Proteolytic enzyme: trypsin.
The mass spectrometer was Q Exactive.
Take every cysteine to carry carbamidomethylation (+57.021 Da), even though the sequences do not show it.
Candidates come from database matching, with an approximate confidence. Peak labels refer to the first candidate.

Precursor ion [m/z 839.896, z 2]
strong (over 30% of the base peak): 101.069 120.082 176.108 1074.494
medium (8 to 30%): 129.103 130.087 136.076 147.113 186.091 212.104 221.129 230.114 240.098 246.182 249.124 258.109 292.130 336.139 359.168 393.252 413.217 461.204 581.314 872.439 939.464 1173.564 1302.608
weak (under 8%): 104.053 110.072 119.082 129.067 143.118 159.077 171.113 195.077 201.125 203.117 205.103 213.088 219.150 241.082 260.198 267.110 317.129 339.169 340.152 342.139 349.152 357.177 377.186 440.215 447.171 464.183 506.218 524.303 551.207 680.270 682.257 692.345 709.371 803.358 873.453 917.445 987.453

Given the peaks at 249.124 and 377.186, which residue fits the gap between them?
The gap equals 128.062 and corresponds to glutamine (Q), which has a residue mass of 128.059.

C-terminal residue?
Residue: lysine (K).

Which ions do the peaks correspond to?
147.113 y1 +K, 246.182 y2 +V, 393.252 y3 +F, 581.314 y5 +GM, 709.371 y6 +Q, 872.439 y7 +Y, 1074.494 y9 +SD, 1173.564 y10 +V, 1302.608 y11 +E, 249.124 b2 +FT, 377.186 b3 +Q, 129.103 y1-H2O, 130.087 y1-NH3, 692.345 y6-NH3, 359.168 b3-H2O, 221.129 a2, 212.104 internal-TQ-H2O, 230.114 internal-TQ, 240.098 internal-QE-H2O, 258.109 internal-QE, 292.130 internal-YQ, 317.129 internal-QGM, 336.139 internal-GMF, 339.169 internal-QEV-H2O, 349.152 internal-YQG, 357.177 internal-QEV, 104.053 M immonium, 120.082 F immonium, 136.076 Y immonium

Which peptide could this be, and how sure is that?
FTQEVSDYQGMFVK (99%)